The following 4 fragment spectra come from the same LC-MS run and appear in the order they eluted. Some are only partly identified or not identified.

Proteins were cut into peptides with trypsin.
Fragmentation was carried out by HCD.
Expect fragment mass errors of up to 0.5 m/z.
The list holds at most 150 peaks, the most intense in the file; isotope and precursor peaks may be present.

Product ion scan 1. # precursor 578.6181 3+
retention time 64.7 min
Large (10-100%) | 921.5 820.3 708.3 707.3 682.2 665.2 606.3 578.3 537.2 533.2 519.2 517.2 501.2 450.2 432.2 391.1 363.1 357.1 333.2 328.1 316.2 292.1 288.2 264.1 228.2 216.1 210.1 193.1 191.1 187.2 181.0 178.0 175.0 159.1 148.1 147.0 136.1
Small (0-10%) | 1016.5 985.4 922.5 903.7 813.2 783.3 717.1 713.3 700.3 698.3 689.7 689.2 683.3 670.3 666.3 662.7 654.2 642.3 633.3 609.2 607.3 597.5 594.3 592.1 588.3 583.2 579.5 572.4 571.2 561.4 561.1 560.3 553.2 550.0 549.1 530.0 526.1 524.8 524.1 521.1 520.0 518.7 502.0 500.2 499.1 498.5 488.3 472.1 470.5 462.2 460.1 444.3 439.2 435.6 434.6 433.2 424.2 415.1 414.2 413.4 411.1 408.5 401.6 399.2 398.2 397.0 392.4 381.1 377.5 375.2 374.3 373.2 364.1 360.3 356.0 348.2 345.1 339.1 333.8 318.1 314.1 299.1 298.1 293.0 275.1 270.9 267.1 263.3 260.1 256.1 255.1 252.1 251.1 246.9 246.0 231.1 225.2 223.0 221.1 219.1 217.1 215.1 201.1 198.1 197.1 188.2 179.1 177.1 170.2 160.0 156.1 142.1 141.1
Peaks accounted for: {"147.0": "y1", "333.2": "y2", "462.2": "y3", "549.1": "y4", "606.3": "y5", "707.3": "y6", "820.3": "y7", "921.5": "y8", "221.1": "b1", "292.1": "b2", "363.1": "b3", "450.2": "b4", "537.2": "b5", "700.3": "b6", "316.2": "y2-NH3", "1016.5": "y9-H2O", "432.2": "b4-H2O", "519.2": "b5-H2O", "682.2": "b6-H2O", "193.1": "a1", "264.1": "a2", "136.1": "Y immonium", "159.1": "W immonium", "364.1": "b3 isotope", "433.2": "b4-H2O isotope", "520.0": "b5-H2O isotope", "607.3": "y5 isotope", "683.3": "b6-H2O isotope", "708.3": "y6 isotope", "922.5": "y8 isotope"}
Putative peptide: (+57.02)-YAASSYLTLTGSEWK
Assignment confidence: leaning

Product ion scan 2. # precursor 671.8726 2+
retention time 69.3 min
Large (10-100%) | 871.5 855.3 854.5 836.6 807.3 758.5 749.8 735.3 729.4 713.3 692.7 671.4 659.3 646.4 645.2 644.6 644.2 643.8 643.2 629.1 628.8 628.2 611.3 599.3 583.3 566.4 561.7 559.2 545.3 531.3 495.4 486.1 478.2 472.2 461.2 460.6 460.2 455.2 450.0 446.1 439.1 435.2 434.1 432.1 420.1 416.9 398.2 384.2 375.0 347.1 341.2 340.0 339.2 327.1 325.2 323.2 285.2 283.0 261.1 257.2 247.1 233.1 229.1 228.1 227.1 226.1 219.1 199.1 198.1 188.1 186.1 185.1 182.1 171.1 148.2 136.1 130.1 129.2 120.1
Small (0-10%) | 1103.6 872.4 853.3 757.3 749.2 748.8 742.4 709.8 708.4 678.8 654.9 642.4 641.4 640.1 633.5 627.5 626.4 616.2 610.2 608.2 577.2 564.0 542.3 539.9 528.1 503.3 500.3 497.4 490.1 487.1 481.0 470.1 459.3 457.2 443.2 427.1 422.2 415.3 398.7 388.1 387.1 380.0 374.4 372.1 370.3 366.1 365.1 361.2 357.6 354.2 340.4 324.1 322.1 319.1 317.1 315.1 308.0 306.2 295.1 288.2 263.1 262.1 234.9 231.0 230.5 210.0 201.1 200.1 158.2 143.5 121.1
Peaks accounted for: {"148.2": "y1", "247.1": "y2", "472.2": "y4", "261.1": "b2", "545.3": "b5", "871.5": "b8", "229.1": "y2-H2O", "455.2": "y4-NH3", "626.4": "b6-H2O", "854.5": "b8-NH3", "233.1": "a2", "120.1": "F immonium", "855.3": "b8-NH3 isotope", "872.4": "b8 isotope"}
Putative peptide: LFVGQVLNPQVE
Assignment confidence: confident
Modified residues: none; Error: +1.0 ppm; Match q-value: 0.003

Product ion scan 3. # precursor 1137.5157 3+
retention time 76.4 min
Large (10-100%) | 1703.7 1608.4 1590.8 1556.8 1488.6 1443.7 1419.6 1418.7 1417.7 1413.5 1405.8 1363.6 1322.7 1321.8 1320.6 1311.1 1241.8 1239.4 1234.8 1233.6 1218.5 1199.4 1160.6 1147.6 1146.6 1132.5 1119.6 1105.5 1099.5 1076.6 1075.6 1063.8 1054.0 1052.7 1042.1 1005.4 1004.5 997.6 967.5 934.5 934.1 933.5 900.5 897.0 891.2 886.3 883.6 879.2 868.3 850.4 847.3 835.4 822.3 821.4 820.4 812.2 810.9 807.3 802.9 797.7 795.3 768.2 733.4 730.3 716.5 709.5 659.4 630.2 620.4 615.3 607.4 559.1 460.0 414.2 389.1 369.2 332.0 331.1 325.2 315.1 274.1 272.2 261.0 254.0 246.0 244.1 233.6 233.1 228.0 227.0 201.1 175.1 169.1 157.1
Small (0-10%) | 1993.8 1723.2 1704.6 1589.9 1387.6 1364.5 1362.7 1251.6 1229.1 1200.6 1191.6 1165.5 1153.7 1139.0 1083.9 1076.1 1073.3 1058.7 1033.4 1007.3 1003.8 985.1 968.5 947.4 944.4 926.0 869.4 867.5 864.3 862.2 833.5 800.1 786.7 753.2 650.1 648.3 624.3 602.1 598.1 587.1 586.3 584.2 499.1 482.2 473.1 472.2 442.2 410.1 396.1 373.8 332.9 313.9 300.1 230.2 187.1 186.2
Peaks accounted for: {"175.1": "y1", "274.1": "y2", "331.1": "y3", "620.4": "y5", "733.4": "y6", "820.4": "y7", "933.5": "y8", "1004.5": "y9", "1075.6": "y10", "1146.6": "y11", "1233.6": "y12", "1320.6": "y13", "1417.7": "y14", "709.5": "y14^2", "300.1": "b3", "1199.4": "b11", "1993.8": "b19", "997.6": "b19^2", "1239.4": "b25^2", "157.1": "y1-H2O", "442.2": "y4-H2O", "1488.6": "b14-H2O", "821.4": "y7 isotope", "1005.4": "y9 isotope", "1200.6": "b11 isotope", "1234.8": "y12 isotope", "1418.7": "y14 isotope"}
Putative peptide: SDPVGDLAHC(+57.02)FYSGTVN(+0.98)GDPSSAAALSLC(+57.02)EGVR
Assignment confidence: doubtful

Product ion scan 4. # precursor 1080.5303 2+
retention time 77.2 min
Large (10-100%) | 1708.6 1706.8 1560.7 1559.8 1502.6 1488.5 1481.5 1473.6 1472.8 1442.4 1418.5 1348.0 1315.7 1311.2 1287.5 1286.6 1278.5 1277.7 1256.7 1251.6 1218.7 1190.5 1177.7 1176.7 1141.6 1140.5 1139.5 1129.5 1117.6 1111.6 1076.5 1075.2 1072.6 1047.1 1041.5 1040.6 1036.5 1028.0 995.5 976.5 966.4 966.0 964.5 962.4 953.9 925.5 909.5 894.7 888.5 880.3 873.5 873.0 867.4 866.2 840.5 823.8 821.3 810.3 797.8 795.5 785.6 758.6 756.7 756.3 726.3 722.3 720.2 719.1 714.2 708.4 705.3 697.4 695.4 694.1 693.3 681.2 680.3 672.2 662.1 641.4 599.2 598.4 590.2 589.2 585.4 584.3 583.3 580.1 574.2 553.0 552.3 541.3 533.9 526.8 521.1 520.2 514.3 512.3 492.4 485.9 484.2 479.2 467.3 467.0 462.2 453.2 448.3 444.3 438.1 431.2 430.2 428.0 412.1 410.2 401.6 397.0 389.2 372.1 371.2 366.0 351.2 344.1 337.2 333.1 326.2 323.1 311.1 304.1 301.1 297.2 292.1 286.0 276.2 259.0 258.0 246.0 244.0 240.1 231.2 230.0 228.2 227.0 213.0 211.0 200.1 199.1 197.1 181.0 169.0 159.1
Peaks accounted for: {"246.0": "y2", "484.2": "y4", "583.3": "y5", "925.5": "y8", "1040.6": "y9", "1139.5": "y10", "1286.6": "y11", "1472.8": "y12", "1559.8": "y13", "1706.8": "y14", "227.0": "b2", "326.2": "b3", "199.1": "a2", "159.1": "W immonium", "1041.5": "y9 isotope", "1287.5": "y11 isotope", "1560.7": "y13 isotope"}
Putative peptide: PEVQFSWFVDNVEVHTAR
Assignment confidence: confident
Modified residues: none; Error: +1.1 ppm; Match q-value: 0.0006